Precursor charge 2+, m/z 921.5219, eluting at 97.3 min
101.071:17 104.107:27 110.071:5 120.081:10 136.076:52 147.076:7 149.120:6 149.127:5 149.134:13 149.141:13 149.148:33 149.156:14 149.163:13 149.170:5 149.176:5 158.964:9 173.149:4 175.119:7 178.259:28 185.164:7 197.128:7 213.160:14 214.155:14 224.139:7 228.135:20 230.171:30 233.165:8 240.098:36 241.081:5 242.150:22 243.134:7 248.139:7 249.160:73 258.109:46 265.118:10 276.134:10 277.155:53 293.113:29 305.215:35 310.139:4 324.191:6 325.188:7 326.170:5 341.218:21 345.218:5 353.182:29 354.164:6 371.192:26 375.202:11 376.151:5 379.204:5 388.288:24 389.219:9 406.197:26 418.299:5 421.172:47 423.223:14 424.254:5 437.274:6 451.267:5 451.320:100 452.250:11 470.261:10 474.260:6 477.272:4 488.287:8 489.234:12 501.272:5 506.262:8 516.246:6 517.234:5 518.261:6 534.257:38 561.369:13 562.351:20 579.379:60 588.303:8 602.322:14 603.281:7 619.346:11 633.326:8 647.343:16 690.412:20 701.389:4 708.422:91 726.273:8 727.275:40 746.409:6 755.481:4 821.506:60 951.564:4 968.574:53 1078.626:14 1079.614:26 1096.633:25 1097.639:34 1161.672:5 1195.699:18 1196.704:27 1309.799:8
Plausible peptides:
- LYEQLVQFIEQK(tmtpro)	99%
Modified residues: a TMTpro tag on K12; Matched intensity: 71%; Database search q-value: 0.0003
Labelled peaks:
101.07 imm Q
120.08 imm F
136.08 imm Y
185.16 int. LV-CO
213.16 int. LV
214.16 int. QL-CO
228.14 int. VQ
240.10 int. EQ-H2O
242.15 int. QL
243.13 int. IE
248.14 int. QF-CO
249.16 a2
258.11 int. EQ
265.12 int. YE-CO
276.13 int. QF
277.16 b2
293.11 int. YE
305.22 whole tag
341.22 int. QLV
353.18 int. EQL-H2O
371.19 int. EQL
375.20 int. VQF
389.22 int. QFI
406.20 b3
421.17 int. YEQ
451.32 y1
470.26 int. EQLV
488.29 int. LVQF
506.26 a4
516.25 b4-H2O
517.23 b4-NH3
518.26 int. QFIE
534.26 b4
561.37 y2-H2O
562.35 y2-NH3
579.38 y2
619.35 a5
647.34 b5
690.41 y3-H2O
708.42 y3
746.41 b6
821.51 y4
968.57 y5
1078.63 y6-H2O
1079.61 y6-NH3
1096.63 y6
1097.64 y6 13C
1195.70 y7

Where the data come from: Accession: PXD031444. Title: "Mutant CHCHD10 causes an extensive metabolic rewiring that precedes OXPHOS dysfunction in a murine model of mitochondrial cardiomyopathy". Species of origin: Mus musculus. Conditions of this sample: material: heart. The digest was prepared with trypsin. Acquisition: HCD on Orbitrap Fusion Lumos.